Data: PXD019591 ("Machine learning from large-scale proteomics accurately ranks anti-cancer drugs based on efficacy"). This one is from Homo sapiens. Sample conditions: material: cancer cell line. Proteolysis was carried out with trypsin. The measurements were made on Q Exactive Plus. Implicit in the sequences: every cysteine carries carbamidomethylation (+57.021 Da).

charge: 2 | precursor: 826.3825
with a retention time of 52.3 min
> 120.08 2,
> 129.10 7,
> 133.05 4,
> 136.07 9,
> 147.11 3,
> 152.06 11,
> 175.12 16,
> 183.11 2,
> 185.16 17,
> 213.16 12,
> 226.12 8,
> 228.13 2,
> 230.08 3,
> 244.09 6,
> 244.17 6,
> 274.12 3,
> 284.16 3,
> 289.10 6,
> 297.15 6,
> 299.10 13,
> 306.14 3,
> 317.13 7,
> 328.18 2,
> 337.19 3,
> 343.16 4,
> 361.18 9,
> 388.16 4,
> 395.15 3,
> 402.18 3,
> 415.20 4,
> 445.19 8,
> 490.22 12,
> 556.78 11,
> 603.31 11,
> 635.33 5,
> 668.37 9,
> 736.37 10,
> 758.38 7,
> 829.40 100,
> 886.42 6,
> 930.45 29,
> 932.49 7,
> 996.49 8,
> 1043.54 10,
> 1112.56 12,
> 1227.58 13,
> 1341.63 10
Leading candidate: VLNDS(+79.97)LTPEIEADR (99%)
Share of listed intensity explained: 62%; Backbone bonds with an ion: 8 of 13; Species: Homo sapiens; Neutral mass: 1650.750 Da; Order not fixed by the main ion series: V1-L2, N3-S5, P8-E9, A12-D13
Peak annotations: y(1) = 175.12 | a(2) = 185.16 | b(2) = 213.16 | int LN = 228.13 | int ND = 230.08 | int LND = 343.16 | y(3) = 361.18 | y(7)++ = 415.20 | y(4) = 490.22 | y(10)-H3PO4++ = 556.78 | y(5) = 603.31 | y(7) = 829.40 | y(8) = 930.45 | y(9) = 1043.54 | y(10)-H3PO4 = 1112.56 | y(11)-H3PO4 = 1227.58 | y(12)-H3PO4 = 1341.63